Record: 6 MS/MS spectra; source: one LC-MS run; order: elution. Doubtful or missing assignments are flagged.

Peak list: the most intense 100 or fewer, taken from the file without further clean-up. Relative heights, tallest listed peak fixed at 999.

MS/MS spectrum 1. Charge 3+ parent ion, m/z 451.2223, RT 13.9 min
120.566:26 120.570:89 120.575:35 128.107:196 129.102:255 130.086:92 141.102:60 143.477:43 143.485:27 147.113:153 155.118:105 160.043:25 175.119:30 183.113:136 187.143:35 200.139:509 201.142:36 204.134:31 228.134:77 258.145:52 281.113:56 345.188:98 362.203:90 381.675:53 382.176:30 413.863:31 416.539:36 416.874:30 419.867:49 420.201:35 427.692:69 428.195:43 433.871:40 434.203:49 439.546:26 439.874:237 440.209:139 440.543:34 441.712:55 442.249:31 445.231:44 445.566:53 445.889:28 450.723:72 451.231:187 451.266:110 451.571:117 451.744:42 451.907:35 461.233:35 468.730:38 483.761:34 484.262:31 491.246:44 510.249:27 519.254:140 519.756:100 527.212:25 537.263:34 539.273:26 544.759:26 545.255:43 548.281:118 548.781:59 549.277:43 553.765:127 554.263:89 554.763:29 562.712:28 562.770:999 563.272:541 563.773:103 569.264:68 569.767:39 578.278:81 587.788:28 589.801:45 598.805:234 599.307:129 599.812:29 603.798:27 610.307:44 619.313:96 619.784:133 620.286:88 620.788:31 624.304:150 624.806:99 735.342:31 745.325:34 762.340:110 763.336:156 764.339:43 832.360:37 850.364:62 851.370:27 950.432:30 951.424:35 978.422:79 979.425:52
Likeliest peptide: NLSTRW[+15.9949]SESQK (confidence 0.40); alternatively another sequence or form (confidence 0.60)
Ions assigned:
- 147.113: y1+ +K
- 362.203: y3+ +SQ
- 491.246: y4+ +E
- 578.278: y5+ +S
- 468.730: y7++ +RW[+15.9949]
- 519.254: y8++ +T
- 562.770: y9++ +S
- 619.313: y10++ +L
- 228.134: b2+ +NL
- 129.102: y1-H2O+
- 130.086: y1-NH3+
- 258.145: y2-NH3+
- 762.340: y6-H2O+
- 381.675: y6-H2O++
- 510.249: y8-H2O++
- 553.765: y9-H2O++
- 610.307: y10-H2O++
- 200.139: a2+
- 345.188: internal STR
- 201.142: a2+ M+1
- 382.176: y6-H2O++ M+1
- 519.756: y8++ M+1
- 554.263: y9-H2O++ M+1
- 554.763: y9-H2O++ M+2
- 563.272: y9++ M+1
- 563.773: y9++ M+2

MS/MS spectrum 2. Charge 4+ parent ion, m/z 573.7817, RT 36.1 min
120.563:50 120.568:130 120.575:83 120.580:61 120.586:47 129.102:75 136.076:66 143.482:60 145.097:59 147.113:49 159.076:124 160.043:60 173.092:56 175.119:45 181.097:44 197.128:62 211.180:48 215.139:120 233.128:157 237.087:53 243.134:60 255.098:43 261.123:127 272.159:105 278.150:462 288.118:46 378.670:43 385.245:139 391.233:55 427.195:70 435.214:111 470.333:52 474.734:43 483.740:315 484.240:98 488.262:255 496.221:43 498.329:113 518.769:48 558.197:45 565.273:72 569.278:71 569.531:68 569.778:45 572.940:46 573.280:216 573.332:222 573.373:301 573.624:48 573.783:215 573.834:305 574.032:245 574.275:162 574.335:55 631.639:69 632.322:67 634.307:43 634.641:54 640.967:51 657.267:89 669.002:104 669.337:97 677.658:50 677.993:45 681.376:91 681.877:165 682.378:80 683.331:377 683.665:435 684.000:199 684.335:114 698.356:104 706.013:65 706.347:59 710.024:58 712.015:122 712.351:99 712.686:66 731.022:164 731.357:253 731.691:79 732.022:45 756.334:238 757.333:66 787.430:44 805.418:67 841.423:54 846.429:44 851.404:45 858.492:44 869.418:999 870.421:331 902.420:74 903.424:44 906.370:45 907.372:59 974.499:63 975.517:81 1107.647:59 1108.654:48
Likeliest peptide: TGELEENK[+57.0215]DIM[+15.9949]LEAKDEVR (confidence 0.15); alternatively TGELEENKD[+57.0215]IM[+15.9949]LEAKDEVR (confidence 0.05); alternatively TGELE[+57.0215]ENKDIM[+15.9949]LEAKDEVR (confidence 0.05); alternatively TGELEE[+57.0215]NKDIM[+15.9949]LEAKDEVR (confidence 0.05); alternatively another sequence or form (confidence 0.70)
The peaks do not settle the modification site.
Ions assigned (first sequence):
- 175.119: y1+ +R
- 846.429: y7+
- 669.002: y16+++
- 712.015: y17+++ +E
- 731.022: y18+++ +G
- 159.076: b2+ +TG
- 288.118: b3+ +E
- 569.278: precursor-H2O++++
- 573.783: precursor++++
- 569.531: precursor-H2O++++ M+1
- 569.778: precursor-H2O++++ M+2
- 574.032: precursor++++ M+1
- 669.337: y16+++ M+1
- 712.351: y17+++ M+1
- 712.686: y17+++ M+2
- 731.357: y18+++ M+1
- 731.691: y18+++ M+2
- 732.022: y18+++ M+3

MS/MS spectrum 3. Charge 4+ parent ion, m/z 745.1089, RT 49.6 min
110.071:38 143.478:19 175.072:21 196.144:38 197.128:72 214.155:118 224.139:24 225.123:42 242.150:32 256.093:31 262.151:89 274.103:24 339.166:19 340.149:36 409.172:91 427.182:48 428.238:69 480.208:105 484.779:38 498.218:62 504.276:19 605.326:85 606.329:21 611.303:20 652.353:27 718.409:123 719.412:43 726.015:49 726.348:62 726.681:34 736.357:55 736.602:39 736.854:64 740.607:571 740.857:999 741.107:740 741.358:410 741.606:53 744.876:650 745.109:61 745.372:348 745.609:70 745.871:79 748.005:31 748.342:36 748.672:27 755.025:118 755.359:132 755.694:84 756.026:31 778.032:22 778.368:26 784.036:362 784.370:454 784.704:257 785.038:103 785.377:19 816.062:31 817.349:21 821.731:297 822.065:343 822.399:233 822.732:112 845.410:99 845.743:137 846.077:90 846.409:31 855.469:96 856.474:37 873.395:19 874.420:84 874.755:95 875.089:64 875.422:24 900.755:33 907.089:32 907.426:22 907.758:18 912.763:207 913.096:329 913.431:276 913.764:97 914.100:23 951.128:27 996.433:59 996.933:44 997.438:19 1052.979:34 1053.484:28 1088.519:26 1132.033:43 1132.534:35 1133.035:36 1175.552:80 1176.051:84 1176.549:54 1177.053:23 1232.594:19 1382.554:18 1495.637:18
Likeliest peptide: QIDSALSSGTVM[+31.9898]RDSNGEEIHLTLESR (confidence 0.75); alternatively another sequence or form (confidence 0.25)
Ions assigned:
- 262.151: y2+ +SR
- 504.276: y4+ +LE
- 605.326: y5+ +T
- 718.409: y6+ +L
- 855.469: y7+ +H
- 428.238: y7++
- 484.779: y8++ +I
- 1088.519: y19++
- 726.015: y19+++
- 1132.033: y20++ +S
- 755.025: y20+++
- 1175.552: y21++ +S
- 784.036: y21+++
- 821.731: y22+++ +L
- 845.410: y23+++ +A
- 874.420: y24+++ +S
- 912.763: y25+++ +D
- 242.150: b2+ +QI
- 224.139: b2-H2O+
- 225.123: b2-NH3+
- 339.166: b3-H2O+
- 340.149: b3-NH3+
- 427.182: b4-NH3+
- 498.218: b5-NH3+
- 611.303: b6-NH3+
- 996.433: b19-H2O++
- 1052.979: b20-H2O++
- 214.155: a2+
- 740.607: precursor-H2O++++
- 740.857: precursor-NH3++++
- 745.109: precursor++++
- 175.072: internal SS
- 256.093: internal DSA-H2O
- 274.103: internal DSA
- 110.071: Imm-H
- 606.329: y5+ M+1
- 719.412: y6+ M+1
- 726.348: y19+++ M+1
- 726.681: y19+++ M+2
- 741.107: precursor-NH3++++ M+1
- 741.358: precursor-NH3++++ M+2
- 741.606: precursor-NH3++++ M+3
- 755.359: y20+++ M+1
- 755.694: y20+++ M+2
- 756.026: y20+++ M+3
- 784.370: y21+++ M+1
- 784.704: y21+++ M+2
- 785.038: y21+++ M+3
- 822.065: y22+++ M+1
- 822.399: y22+++ M+2
- 822.732: y22+++ M+3
- 845.743: y23+++ M+1
- 846.077: y23+++ M+2
- 846.409: y23+++ M+3
- 856.474: y7+ M+1
- 874.755: y24+++ M+1
- 875.089: y24+++ M+2
- 875.422: y24+++ M+3
- 913.096: y25+++ M+1
- 913.431: y25+++ M+2
- 913.764: y25+++ M+3
- 996.933: b19-H2O++ M+1
- 997.438: b19-H2O++ M+2
- 1053.484: b20-H2O++ M+1
- 1132.534: y20++ M+1
- 1133.035: y20++ M+2
- 1176.051: y21++ M+1
- 1176.549: y21++ M+2
- 1177.053: y21++ M+3

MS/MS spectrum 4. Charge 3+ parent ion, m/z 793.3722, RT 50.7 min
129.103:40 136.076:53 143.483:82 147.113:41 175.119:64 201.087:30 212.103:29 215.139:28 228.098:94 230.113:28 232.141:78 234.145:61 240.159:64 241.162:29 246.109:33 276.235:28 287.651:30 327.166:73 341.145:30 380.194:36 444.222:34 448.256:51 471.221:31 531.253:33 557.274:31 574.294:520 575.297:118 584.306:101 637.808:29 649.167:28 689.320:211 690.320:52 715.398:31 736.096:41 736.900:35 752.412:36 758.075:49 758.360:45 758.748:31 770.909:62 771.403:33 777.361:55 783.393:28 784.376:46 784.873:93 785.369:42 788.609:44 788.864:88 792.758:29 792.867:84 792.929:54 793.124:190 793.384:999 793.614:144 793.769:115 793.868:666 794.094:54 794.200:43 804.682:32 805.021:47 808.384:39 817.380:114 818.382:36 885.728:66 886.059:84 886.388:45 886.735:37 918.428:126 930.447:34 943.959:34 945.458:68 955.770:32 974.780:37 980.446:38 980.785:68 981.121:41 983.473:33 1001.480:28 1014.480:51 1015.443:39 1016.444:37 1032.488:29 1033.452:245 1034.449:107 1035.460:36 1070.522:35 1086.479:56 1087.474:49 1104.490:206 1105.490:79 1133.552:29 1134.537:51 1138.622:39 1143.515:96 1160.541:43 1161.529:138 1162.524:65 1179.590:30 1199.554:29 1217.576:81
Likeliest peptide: [+57.0215]-STVGSILDDSELADTQDPSTNR (confidence 0.55); alternatively another sequence or form (confidence 0.45)
Ions assigned:
- 175.119: y1+ +R
- 574.294: y5+
- 287.651: y5++
- 689.320: y6+ +D
- 817.380: y7+ +Q
- 918.428: y8+ +T
- 1033.452: y9+ +D
- 1104.490: y10+ +A
- 1217.576: y11+ +L
- 246.109: b2+ +[+57.0215]-ST
- 715.398: b7+
- 945.458: b9+ +DD
- 1032.488: b10+ +S
- 1161.529: b11+ +E
- 557.274: y5-NH3+
- 1015.443: y9-H2O+
- 1086.479: y10-H2O+
- 1199.554: y11-H2O+
- 980.446: y18-NH3++
- 228.098: b2-H2O+
- 327.166: b3-H2O+
- 471.221: b5-H2O+
- 584.306: b6-H2O+
- 1014.480: b10-H2O+
- 1143.515: b11-H2O+
- 212.103: internal TQ-H2O
- 230.113: internal TQ
- 341.145: internal QDP
- 575.297: y5+ M+1
- 690.320: y6+ M+1
- 818.382: y7+ M+1
- 1016.444: y9-H2O+ M+1
- 1034.449: y9+ M+1
- 1035.460: y9+ M+2
- 1087.474: y10-H2O+ M+1
- 1105.490: y10+ M+1
- 1162.524: b11+ M+1

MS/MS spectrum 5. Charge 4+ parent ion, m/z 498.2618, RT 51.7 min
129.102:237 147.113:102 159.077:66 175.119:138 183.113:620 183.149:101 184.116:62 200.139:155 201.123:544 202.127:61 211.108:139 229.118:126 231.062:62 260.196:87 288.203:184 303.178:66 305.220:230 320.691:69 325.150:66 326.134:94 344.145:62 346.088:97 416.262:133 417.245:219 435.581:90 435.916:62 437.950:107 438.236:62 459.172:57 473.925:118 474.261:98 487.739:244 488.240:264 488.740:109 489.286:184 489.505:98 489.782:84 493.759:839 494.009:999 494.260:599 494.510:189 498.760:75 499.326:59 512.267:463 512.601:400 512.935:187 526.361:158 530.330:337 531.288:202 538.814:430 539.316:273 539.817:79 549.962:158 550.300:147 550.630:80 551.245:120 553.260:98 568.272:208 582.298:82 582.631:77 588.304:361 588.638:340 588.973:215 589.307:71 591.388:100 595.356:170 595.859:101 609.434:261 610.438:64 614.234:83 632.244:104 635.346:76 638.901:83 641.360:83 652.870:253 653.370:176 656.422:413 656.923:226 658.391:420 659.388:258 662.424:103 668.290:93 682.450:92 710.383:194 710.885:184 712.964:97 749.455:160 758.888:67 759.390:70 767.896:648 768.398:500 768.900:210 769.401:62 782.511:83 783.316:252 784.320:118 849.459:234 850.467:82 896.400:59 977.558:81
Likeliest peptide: QVDLDDDIVKW[+3.9949]KDIQR (confidence 0.90)
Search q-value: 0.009
Ions assigned:
- 175.119: y1+ +R
- 303.178: y2+ +Q
- 416.262: y3+ +I
- 531.288: y4+ +D
- 849.459: y6+ +W[+3.9949]K
- 977.558: y7+ +K
- 538.814: y8++ +V
- 595.356: y9++ +I
- 652.870: y10++ +D
- 435.581: y10+++
- 710.383: y11++ +D
- 473.925: y11+++
- 767.896: y12++ +D
- 512.267: y12+++
- 549.962: y13+++ +L
- 588.304: y14+++ +D
- 758.888: y12-H2O++
- 759.390: y12-NH3++
- 211.108: b2-NH3+
- 325.150: b3-H2O+
- 326.134: b3-NH3+
- 438.236: b4-H2O+
- 553.260: b5-H2O+
- 668.290: b6-H2O+
- 783.316: b7-H2O+
- 896.400: b8-H2O+
- 200.139: a2+
- 493.759: precursor-H2O++++
- 494.009: precursor-NH3++++
- 201.123: internal DL-CO
- 229.118: internal DL
- 231.062: internal DD
- 344.145: internal DLD
- 346.088: internal DDD
- 459.172: internal DLDD
- 202.127: internal DL-CO M+1
- 435.916: y10+++ M+1
- 474.261: y11+++ M+1
- 494.260: precursor-NH3++++ M+1
- 494.510: precursor-NH3++++ M+2
- 512.601: y12+++ M+1
- 512.935: y12+++ M+2
- 539.316: y8++ M+1
- 539.817: y8++ M+2
- 550.300: y13+++ M+1
- 550.630: y13+++ M+2
- 588.638: y14+++ M+1
- 588.973: y14+++ M+2
- 589.307: y14+++ M+3
- 595.859: y9++ M+1
- 653.370: y10++ M+1
- 710.885: y11++ M+1
- 768.398: y12++ M+1
- 768.900: y12++ M+2
- 769.401: y12++ M+3
- 784.320: b7-H2O+ M+1
- 850.467: y6+ M+1

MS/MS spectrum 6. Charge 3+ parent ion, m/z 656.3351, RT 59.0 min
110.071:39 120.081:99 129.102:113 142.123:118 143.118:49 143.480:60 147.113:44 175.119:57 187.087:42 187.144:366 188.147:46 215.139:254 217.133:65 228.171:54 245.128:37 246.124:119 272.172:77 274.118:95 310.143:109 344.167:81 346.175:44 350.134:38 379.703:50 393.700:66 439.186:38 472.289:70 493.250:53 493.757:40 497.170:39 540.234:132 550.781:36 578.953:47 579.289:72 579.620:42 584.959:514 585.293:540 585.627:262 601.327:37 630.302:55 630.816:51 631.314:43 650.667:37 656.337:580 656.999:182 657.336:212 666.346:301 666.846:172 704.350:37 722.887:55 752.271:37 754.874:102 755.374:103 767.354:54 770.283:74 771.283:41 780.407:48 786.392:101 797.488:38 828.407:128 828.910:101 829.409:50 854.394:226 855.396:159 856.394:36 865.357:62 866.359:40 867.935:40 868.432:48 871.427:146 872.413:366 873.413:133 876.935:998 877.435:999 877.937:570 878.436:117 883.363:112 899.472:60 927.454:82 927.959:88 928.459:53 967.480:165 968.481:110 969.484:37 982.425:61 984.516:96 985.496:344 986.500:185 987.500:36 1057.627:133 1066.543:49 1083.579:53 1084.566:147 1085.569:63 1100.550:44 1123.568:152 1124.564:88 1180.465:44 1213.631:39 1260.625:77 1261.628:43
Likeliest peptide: ITPFTFHGVISNITEM[+31.9898]K (confidence 0.90)
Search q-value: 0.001
Ions assigned:
- 147.113: y1+ +K
- 310.143: y2+ +M[+31.9898]
- 439.186: y3+ +E
- 540.234: y4+ +T
- 767.354: y6+ +NI
- 854.394: y7+ +S
- 967.480: y8+ +I
- 1066.543: y9+ +V
- 1123.568: y10+ +G
- 1260.625: y11+ +H
- 630.816: y11++
- 704.350: y12++ +F
- 754.874: y13++ +T
- 828.407: y14++ +F
- 876.935: y15++ +P
- 584.959: y15+++
- 927.454: y16++ +T
- 215.139: b2+ +IT
- 129.102: y1-H2O+
- 867.935: y15-H2O++
- 187.144: a2+
- 656.337: precursor+++
- 346.175: internal TPF
- 630.302: internal PFTFH
- 110.071: Imm-H
- 120.081: Imm-F
- 188.147: a2+ M+1
- 585.293: y15+++ M+1
- 585.627: y15+++ M+2
- 631.314: y11++ M+1
- 755.374: y13++ M+1
- 828.910: y14++ M+1
- 829.409: y14++ M+2
- 855.396: y7+ M+1
- 856.394: y7+ M+2
- 868.432: y15-H2O++ M+1
- 877.435: y15++ M+1
- 877.937: y15++ M+2
- 878.436: y15++ M+3
- 927.959: y16++ M+1
- 928.459: y16++ M+2
- 968.481: y8+ M+1
- 969.484: y8+ M+2
- 1124.564: y10+ M+1
- 1261.628: y11+ M+1

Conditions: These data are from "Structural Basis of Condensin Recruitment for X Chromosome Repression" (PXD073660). The sample was sourced from Caenorhabditis elegans. enzyme=trypsin. Analysis was carried out on Orbitrap Ascend.